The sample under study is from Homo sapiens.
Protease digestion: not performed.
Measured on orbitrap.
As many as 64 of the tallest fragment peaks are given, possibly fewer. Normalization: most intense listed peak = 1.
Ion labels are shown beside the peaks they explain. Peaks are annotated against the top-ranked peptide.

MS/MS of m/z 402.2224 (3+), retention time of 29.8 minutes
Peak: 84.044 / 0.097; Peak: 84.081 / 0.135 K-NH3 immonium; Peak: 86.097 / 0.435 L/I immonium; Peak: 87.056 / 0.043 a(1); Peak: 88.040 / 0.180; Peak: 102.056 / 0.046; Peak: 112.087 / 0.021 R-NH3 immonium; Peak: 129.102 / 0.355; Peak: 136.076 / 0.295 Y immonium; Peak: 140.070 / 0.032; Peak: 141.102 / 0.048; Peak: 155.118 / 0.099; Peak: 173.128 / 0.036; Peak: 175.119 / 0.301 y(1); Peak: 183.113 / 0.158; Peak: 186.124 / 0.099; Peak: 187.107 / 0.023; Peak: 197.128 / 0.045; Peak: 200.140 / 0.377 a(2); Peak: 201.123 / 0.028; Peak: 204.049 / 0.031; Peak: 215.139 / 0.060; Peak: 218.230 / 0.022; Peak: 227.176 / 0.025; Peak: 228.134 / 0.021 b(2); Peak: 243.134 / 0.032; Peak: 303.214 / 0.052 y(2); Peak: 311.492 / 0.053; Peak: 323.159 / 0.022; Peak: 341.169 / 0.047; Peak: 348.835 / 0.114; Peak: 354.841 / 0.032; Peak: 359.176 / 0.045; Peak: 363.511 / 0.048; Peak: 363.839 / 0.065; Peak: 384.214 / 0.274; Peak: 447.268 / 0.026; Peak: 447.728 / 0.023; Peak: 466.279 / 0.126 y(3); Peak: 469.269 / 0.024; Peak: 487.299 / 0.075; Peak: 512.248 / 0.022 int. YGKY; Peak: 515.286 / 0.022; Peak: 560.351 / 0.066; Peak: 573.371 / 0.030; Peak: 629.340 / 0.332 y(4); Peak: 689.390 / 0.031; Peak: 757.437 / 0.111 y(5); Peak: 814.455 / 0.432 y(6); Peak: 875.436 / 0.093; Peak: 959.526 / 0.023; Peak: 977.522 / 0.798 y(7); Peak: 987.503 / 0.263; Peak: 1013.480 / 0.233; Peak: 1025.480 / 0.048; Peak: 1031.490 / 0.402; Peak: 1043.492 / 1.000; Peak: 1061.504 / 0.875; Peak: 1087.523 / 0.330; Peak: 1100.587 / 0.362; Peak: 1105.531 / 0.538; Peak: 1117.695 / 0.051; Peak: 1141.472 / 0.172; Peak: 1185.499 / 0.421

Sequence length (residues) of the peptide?
Length: 9 residues.

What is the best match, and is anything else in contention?
NIYGKYYKR (prob. 0.99)

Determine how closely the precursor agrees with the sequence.
+4.4 ppm, based on a calculated m/z of 402.2206.